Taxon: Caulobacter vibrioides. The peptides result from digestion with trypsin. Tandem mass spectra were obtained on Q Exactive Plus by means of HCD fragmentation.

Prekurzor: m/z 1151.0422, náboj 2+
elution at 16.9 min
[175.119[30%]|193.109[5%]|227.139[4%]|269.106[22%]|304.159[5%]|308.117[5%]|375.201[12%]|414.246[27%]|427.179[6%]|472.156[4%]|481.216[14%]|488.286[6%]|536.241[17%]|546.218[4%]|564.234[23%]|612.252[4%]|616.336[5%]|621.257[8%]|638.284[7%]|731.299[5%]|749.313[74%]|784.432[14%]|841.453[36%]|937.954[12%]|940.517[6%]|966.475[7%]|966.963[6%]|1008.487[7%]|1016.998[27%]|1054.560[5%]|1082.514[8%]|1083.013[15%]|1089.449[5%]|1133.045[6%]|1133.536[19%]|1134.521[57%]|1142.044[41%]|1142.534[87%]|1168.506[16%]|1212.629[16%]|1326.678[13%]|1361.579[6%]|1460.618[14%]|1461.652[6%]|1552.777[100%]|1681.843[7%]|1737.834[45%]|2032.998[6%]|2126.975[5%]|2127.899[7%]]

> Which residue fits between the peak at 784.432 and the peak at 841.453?
Gap of 57.021 observed, consistent with residue mass 57.021 for glycine (G).

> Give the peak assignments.
y15 (1552.777), precursor-17^2+ (1142.534), b7 (749.313), y17 (1737.834), precursor-18^2+ (1142.044), y8 (841.453), y1 (175.119), y20^2+ (1016.998), b5 (564.234), b2 (269.106), a5 (536.241), y12 (1212.629), y21^2+ 13C (1083.013), y7 (784.432), b14 (1460.618), y13 (1326.678), y18^2+ (937.954), y3 (375.201), y21^2+ (1082.514), b6 (621.257), y19^2+ (966.475), y20-17^2+ (1008.487), y9 (940.517), b4 (427.179), y20 (2032.998), b13 (1361.579), y4 (488.286), y5 (616.336), b7-18 (731.299), b10 (1089.449), b21 (2126.975), y2 (304.159), y10 (1054.560), b5-18 (546.218)

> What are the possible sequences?
HMTGHGQPENGTNVGPAQIAER
Posterior probability: 0.99